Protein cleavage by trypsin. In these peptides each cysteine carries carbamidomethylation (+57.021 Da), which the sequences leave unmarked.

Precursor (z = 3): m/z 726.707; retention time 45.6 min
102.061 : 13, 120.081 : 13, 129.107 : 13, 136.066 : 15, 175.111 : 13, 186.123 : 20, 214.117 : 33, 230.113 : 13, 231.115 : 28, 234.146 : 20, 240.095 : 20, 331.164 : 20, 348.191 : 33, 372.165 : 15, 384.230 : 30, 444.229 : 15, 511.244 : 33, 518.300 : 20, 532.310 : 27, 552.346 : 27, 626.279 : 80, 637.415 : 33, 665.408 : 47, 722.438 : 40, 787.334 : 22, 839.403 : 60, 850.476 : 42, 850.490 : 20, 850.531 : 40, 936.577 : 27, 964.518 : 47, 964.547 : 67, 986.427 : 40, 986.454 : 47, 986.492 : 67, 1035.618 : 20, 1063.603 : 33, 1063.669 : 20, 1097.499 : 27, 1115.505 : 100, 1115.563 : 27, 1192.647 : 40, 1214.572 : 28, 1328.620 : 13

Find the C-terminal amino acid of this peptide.
The residue is lysine (K).

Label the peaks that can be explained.
234.146 (y2) | 348.191 (y3) | 511.244 (y4) | 626.279 (y5) | 839.403 (y7) | 986.454 (y8) | 1115.505 (y9) | 1214.572 (y10) | 1328.620 (y11) | 384.230 (b3) | 552.346 (b5) | 665.408 (b6) | 722.438 (b7) | 850.490 (b8) | 964.518 (b9) | 1063.603 (b10) | 532.310 (b10++) | 1192.647 (b11) | 331.164 (y3-NH3) | 1097.499 (y9-H2O) | 637.415 (a6) | 1035.618 (a10) | 186.123 (internal NV-CO) | 214.117 (internal NV) | 120.081 (immonium F)

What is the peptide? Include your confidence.
NLRPAIGQNVEFNVDYNSK
Probability: 0.99

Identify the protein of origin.
TonB-dependent receptor (BB406_00365, A0AAE5P1Q0, Helicobacter pylori), residues 646 to 664; the same sequence is also encoded elsewhere (other genes: 21).

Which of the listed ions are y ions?
y2, y3, y4, y5, y7, y8, y9, y10 and y11.

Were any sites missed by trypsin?
No missed cleavages.